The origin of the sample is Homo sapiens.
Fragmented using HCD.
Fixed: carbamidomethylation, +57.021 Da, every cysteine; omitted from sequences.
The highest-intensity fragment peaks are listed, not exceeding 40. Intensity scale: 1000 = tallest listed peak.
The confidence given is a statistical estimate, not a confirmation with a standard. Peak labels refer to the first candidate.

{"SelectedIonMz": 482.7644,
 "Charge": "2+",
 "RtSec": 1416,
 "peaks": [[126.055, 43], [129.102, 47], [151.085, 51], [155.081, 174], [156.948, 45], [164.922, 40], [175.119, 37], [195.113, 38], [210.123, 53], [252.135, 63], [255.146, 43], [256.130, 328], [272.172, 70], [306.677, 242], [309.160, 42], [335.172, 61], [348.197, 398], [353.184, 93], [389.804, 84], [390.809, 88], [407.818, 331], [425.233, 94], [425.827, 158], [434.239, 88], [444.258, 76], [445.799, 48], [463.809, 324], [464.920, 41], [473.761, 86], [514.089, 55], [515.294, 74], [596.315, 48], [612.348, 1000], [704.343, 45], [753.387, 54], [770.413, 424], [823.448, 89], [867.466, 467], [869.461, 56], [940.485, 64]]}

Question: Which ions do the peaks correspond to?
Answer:
| m/z | ion |
|---|---|
| 175.119 | y1 |
| 272.172 | y2 |
| 444.258 | y4 |
| 515.294 | y5 |
| 612.348 | y6 |
| 306.677 | y6²⁺ |
| 770.413 | y8 |
| 867.466 | y9 |
| 434.239 | y9²⁺ |
| 195.113 | b2 |
| 252.135 | b3 |
| 353.184 | b4 |
| 255.146 | y2-NH3 |
| 348.197 | y7-H2O²⁺ |
| 753.387 | y8-NH3 |
| 425.233 | y9-H2O²⁺ |
| 335.172 | b4-H2O |
| 473.761 | prec-H2O²⁺ |
| 155.081 | PG internal |
| 256.130 | PGT internal |

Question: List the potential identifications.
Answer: PPGTPAATPR
Reliability: 0.99

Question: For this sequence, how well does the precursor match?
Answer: With a calculated m/z of 482.7642, the error comes to +0.5 ppm.

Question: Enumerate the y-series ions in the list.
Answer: y1, y2, y4, y5, y6, y8 and y9.